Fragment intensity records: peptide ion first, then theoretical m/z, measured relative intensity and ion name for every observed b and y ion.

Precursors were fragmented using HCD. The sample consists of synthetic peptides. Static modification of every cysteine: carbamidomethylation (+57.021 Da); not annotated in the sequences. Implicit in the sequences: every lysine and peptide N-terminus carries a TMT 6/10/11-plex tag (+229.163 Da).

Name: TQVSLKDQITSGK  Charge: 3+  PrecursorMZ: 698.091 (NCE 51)
331.22  76% b1
376.28  20% y1
433.30  21% y2
459.28  100% b2
520.33  22% y3
558.34  39% b3
615.88  10% b7^2
621.38  21% y4
645.38  43% b4
679.91  1% b8^2
734.46  6% y5
758.46  8% b5
862.52  3% y6
977.55  2% y7

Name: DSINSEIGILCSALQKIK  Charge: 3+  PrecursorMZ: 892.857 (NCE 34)
345.20  52% b1
376.28  88% y1
423.81  17% y3^2
432.23  39% b2
487.84  25% y4^2
489.36  54% y2
544.38  24% y5^2
545.31  38% b3
579.90  15% y6^2
623.42  18% y7^2
659.36  36% b4
703.43  26% y8^2
746.39  24% b5
759.98  37% y9^2
816.52  13% y10^2
845.03  26% y11^2
846.62  31% y3
875.43  100% b6
901.57  24% y12^2
966.09  5% y13^2
974.68  31% y4
988.51  39% b7
1009.61  10% y14^2
1045.54  86% b8
1066.63  12% y15^2
1087.76  27% y5
1094.61  20% b16^2
1123.17  6% y16^2
1151.15  15% b17^2
1166.69  8% y17^2
1245.83  23% y7
1271.70  14% b10
1405.86  27% y8
1518.94  12% y9
1689.05  6% y11

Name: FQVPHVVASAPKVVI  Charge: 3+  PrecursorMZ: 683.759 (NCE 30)
392.78  3% y5^2
419.74  100% b5^2
428.30  1% y6^2
469.28  58% b6^2
505.30  5% b2
518.81  42% b7^2
554.33  33% b8^2
597.85  11% b9^2
604.37  20% b3
633.36  6% b10^2
687.50  1% y4
701.42  2% b4
723.46  1% y12^2
784.55  42% y5
838.48  7% b5
855.59  9% y6
942.62  16% y7
1013.66  17% y8
1112.72  17% y9
1211.79  3% y10

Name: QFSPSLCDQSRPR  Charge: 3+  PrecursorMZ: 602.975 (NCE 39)
120.08  16% immonium F
175.12  43% y1
258.16  5% y4^2
272.17  65% y2
322.19  100% y5^2
358.23  59% b1
379.70  15% y6^2
428.27  3% y3
459.71  11% y7^2
505.30  51% b2
515.30  9% y4
516.26  7% y8^2
559.77  3% y9^2
592.33  95% b3
608.30  27% y10^2
643.36  26% y5
651.81  13% y11^2
725.35  28% y12^2
758.39  35% y6
768.38  8% b11^2
776.41  64% b5
816.90  12% b12^2
889.50  16% b6
918.42  11% y7
1031.51  3% y8
1049.53  3% b7
1164.56  12% b8
1215.59  4% y10
1302.62  3% y11

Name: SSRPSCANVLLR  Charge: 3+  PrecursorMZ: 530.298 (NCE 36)
175.12  100% y1
280.67  27% b3^2
288.20  7% y2
317.20  5% b1
372.71  4% b5^2
401.29  16% y3
404.23  7% b2
452.73  8% b6^2
488.25  7% b7^2
545.27  78% b8^2
594.80  97% b9^2
614.40  19% y5
636.85  5% y11^2
651.35  74% b10^2
685.44  25% y6
707.89  27% b11^2
845.47  16% y7
932.50  10% y8
1029.55  36% y9
1089.53  6% b8
1188.60  4% b9
1301.68  5% b10

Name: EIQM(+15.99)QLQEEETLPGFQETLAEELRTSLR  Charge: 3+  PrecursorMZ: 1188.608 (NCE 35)
175.12  40% y1
288.20  6% y2
359.21  60% b1
373.24  30% y6^2
375.24  10% y3
437.76  20% y7^2
472.30  43% b2
476.28  15% y4
502.28  5% y8^2
537.80  6% y9^2
594.34  10% y10^2
600.36  60% b3
644.86  32% y11^2
709.39  8% y12^2
745.47  12% y6
747.39  14% b4
773.42  8% y13^2
846.95  6% y14^2
874.51  6% y7
875.45  32% b5
923.99  100% y16^2
980.53  23% y17^2
988.53  30% b6
1003.55  3% y8
1031.05  34% y18^2
1074.59  9% y9
1095.57  23% y19^2
1116.59  19% b7
1160.09  26% y20^2
1224.62  18% y21^2
1245.63  10% b8
1288.65  22% y22^2
1345.19  16% y23^2
1374.68  7% b9
1409.22  11% y24^2
1503.72  5% b10
1546.76  6% y26^2
1604.77  4% b11
1846.97  8% y16

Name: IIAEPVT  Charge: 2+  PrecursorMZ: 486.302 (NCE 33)
120.07  6% y1
316.19  5% y3
343.25  6% b1
456.34  11% b2
527.38  18% b3
656.42  100% b4
753.47  4% b5
852.54  3% b6

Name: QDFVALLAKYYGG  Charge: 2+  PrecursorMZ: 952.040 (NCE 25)
358.23  20% b1
473.26  55% b2
620.32  17% b3
719.39  36% b4
722.95  61% b9^2
790.43  28% b5
804.48  59% b10^2
816.45  18% y5
886.01  100% b11^2
887.48  38% y6
903.51  23% b6
914.52  13% b12^2
1000.57  16% y7
1016.60  23% b7
1087.63  19% b8
1113.65  13% y8
1184.69  25% y9
1430.82  25% y11
1545.85  13% y12

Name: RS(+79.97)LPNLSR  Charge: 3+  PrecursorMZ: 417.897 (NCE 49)
175.12  61% y1
193.64  100% b1^2
262.15  25% y2
277.14  12% b2^2
375.24  13% y3
386.27  7% b1
489.28  26% y4
586.33  27% y5
699.41  4% y6

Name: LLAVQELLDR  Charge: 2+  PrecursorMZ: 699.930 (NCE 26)
290.15  5% y2
343.25  70% b1
403.23  5% y3
456.34  41% b2
516.31  39% y4
527.38  26% b3
626.44  23% b4
645.36  6% y5
754.50  16% b5
773.42  19% y6
872.48  21% y7
883.55  53% b6
943.52  44% y8
996.63  23% b7
1056.60  62% y9
1224.74  100% b9

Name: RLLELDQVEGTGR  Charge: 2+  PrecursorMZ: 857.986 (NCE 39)
175.12  79% y1
232.14  16% y2
333.19  8% y3
386.27  36% b1
390.21  73% y4
485.30  100% b6^2
519.25  10% y5
549.33  32% b7^2
612.44  8% b3
663.38  6% b9^2
741.48  24% b4
746.38  63% y7
854.57  10% b5
861.41  10% y8
969.59  99% b6
974.49  16% y9
1097.65  17% b7
1103.53  11% y10
1216.62  16% y11
1329.70  16% y12
1540.85  9% b12